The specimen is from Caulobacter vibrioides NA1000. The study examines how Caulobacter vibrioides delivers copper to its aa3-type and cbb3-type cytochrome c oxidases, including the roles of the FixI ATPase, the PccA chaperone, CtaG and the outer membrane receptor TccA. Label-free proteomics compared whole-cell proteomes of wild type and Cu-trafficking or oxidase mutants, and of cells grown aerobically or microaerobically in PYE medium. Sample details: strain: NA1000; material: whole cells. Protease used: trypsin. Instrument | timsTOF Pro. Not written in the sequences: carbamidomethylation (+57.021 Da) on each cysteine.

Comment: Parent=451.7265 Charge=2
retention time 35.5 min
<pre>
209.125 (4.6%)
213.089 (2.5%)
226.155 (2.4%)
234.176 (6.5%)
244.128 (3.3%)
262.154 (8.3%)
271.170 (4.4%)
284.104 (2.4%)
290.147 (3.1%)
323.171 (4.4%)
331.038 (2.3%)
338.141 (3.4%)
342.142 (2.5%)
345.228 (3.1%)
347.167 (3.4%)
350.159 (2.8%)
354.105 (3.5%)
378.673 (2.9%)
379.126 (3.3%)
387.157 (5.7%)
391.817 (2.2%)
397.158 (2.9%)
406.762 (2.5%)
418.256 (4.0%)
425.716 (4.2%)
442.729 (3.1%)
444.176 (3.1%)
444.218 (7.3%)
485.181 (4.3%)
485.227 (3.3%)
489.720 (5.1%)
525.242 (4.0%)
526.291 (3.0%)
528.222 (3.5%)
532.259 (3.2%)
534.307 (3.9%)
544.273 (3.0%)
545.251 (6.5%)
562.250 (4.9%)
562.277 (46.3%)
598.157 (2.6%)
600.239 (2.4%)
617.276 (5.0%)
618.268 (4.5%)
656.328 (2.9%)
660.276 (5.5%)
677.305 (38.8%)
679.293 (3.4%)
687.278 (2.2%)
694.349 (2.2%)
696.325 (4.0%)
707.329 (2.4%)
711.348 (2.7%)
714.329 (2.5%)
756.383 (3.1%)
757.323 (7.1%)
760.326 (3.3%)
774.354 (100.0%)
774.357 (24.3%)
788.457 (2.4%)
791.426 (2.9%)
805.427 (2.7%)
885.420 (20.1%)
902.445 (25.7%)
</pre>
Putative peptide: KPDWSNR
P(correct): 0.80
Other contenders: anything else - 0.20
Precursor neutral mass: 901.438 Da
Fragment annotation:
ion	m/z
b2-NH3	209.125
internal PD	213.089
b2	226.155
b3-H2O	323.171
y6-H2O++	378.673
p-H2O++	442.729
y4-H2O	544.273
y4-NH3	545.251
y4	562.277
internal PDWSN	600.239
y5-NH3	660.276
y5	677.305
y6-NH3	757.323
y6	774.354
p	902.445